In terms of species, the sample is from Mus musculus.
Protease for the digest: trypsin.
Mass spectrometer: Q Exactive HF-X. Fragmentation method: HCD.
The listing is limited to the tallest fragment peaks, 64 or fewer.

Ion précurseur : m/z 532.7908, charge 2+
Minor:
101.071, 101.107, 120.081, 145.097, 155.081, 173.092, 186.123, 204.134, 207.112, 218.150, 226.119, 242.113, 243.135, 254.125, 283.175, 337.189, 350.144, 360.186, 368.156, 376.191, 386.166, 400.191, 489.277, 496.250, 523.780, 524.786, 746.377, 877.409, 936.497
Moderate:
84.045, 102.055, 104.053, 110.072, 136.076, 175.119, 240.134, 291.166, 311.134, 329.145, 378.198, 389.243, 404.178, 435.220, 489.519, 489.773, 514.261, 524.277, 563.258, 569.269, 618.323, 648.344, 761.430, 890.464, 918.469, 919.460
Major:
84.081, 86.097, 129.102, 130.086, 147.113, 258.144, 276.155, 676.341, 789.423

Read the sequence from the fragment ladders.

Precursor: m/z 532.7908; charge: 2+; neutral mass: 1063.567 Da.

y series, reading in from the C-terminus, initial value water plus a proton (19.018):
y1 147.113: +128.095 = K
y2 276.155: +129.042 = E
y3 389.243: +113.088 = L/I
Step from the final y ion to the whole peptide (MH+): 675.33 = residues not identified by this step

In the b series, reading runs from the N-terminus and begins at a proton (1.007):
b? 400.191: +399.184 = residues not identified by this step
b? 563.258: +163.067 = Y
b? 676.341: +113.083 = L/I
b? 789.423: +113.082 = L/I
b? 918.469: +129.046 = E
MH+ minus water minus the last b ion: 128.09 = K

Result: [399.184]YLLEK, incomplete where a mass is shown. Leu and Ile weigh the same, so both are written L.

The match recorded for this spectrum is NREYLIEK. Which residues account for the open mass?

399.184 = NRE (calculated 399.187)
Its calculated mass is 1063.566 Da, and the precursor gives 1063.567.

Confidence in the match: confident
Ions assigned: 147.113 -> y1 +K, 276.155 -> y2 +E, 389.243 -> y3 +I, 400.191 -> b3 +NRE, 563.258 -> b4 +Y, 676.341 -> b5 +L, 789.423 -> b6 +I, 918.469 -> b7 +E, 129.102 -> y1-18, 130.086 -> y1-17, 258.144 -> y2-18, 254.125 -> b2-17, 648.344 -> a5, 761.430 -> a6, 523.780 -> precursor-18^2, 524.277 -> precursor-17^2, 243.135 -> internal IE, 84.045 -> E-18 immonium, 84.081 -> K-17 immonium, 86.097 -> L/I immonium, 101.107 -> K immonium, 102.055 -> E immonium, 136.076 -> Y immonium